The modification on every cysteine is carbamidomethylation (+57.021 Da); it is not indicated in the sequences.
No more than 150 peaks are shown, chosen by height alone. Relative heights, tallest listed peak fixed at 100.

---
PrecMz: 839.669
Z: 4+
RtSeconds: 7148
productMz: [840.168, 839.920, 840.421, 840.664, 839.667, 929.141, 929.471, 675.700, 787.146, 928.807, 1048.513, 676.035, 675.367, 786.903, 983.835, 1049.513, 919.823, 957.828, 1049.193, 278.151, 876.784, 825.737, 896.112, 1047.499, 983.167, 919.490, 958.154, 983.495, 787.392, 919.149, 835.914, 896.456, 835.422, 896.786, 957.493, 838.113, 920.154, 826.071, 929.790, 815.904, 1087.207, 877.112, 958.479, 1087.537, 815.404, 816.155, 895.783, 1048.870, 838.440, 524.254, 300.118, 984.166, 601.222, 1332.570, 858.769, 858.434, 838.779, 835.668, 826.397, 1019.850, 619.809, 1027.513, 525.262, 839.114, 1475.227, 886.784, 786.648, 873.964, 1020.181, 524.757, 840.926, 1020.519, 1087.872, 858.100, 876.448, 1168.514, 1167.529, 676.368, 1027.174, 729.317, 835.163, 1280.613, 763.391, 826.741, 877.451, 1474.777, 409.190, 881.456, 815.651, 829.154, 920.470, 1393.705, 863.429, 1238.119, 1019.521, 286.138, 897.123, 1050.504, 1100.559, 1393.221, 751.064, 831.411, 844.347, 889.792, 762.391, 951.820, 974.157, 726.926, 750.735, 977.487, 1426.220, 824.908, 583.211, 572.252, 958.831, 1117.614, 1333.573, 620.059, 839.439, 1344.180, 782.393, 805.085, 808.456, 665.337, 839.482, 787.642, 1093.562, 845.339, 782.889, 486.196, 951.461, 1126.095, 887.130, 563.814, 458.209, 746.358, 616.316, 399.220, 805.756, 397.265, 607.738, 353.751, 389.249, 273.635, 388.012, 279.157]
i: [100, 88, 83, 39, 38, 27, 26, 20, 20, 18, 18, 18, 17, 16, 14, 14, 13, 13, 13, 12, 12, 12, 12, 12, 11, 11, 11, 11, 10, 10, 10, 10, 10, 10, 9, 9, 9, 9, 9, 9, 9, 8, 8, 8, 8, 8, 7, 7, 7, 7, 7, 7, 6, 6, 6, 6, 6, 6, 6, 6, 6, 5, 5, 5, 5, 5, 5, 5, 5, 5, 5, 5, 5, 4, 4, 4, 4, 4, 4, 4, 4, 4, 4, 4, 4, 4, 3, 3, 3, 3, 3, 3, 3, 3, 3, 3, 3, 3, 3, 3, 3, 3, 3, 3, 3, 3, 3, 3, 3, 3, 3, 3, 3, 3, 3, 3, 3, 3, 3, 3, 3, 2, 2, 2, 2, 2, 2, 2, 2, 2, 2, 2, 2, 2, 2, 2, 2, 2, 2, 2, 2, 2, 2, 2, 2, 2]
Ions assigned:
y2 +MK	278.151
y3 +M	409.190
y4 +Y	572.252
y7 +PIV	881.456
y17+++	675.367
y19+++ +PE	750.735
y20+++ +Y	805.085
y22+++ +DV	876.448
y23+++ +K	919.149
y24+++ +D	957.493
y25+++ +W	1019.521
y26+++ +S	1048.513
y26++++	786.648
y27++++ +D	815.404
b3 +PDS	300.118
b4 +W	486.196
b5 +D	601.222
b6 +K	729.317
b7 +D	844.347
b11	1332.570
b21++	1238.119
b21+++	825.737
b22+++ +P	858.100
b23+++ +I	895.783
b24+++ +V	928.807
b25+++ +Y	983.167
b5-H2O	583.211
precursor-H2O++++	835.163
precursor-NH3++++	835.422
precursor++++	839.667
y2 isotope	279.157
y17+++ isotope	675.700
y17+++ 2nd isotope	676.035
y17+++ 3rd isotope	676.368
y19+++ isotope	751.064
y26++++ isotope	786.903
y27++++ isotope	815.651
y27++++ 2nd isotope	815.904
y27++++ 3rd isotope	816.155
b21+++ isotope	826.071
precursor-NH3++++ isotope	835.668
precursor-NH3++++ 2nd isotope	835.914
precursor++++ isotope	839.920
precursor++++ 2nd isotope	840.168
precursor++++ 3rd isotope	840.421
b22+++ isotope	858.434
b22+++ 2nd isotope	858.769
y22+++ isotope	876.784
y22+++ 2nd isotope	877.112
y22+++ 3rd isotope	877.451
b23+++ isotope	896.112
y23+++ isotope	919.490
y23+++ 2nd isotope	919.823
y23+++ 3rd isotope	920.154
b24+++ isotope	929.141
b24+++ 2nd isotope	929.471
y24+++ isotope	957.828
y24+++ 2nd isotope	958.154
b25+++ isotope	983.495
b25+++ 2nd isotope	983.835
b25+++ 3rd isotope	984.166
y25+++ isotope	1019.850
y25+++ 2nd isotope	1020.181
y25+++ 3rd isotope	1020.519
b11 isotope	1333.573
Best candidate: PDSWDKDVYPEPPRRTPVQPNPIVYMMK
How sure: secure
Formula: C152H231N39O43S2 | Theoretical neutral mass: 3354.6529 Da | Explained intensity: 68% | Bond coverage: 16 of 27 | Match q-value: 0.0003 | Protein: NADH dehydrogenase [ubiquinone] 1 beta subcomplex subunit 10 (NDUFB10, O96000) | Position in protein: 2-29 | Precursor neutral mass: 3354.647 Da | Stretches of unproven order: P10-E11, P12-N21, M27-K28

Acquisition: Organisms in this study: Homo sapiens and Mus musculus. The protein sample was treated with trypsin for digestion. The data come from Q Exactive.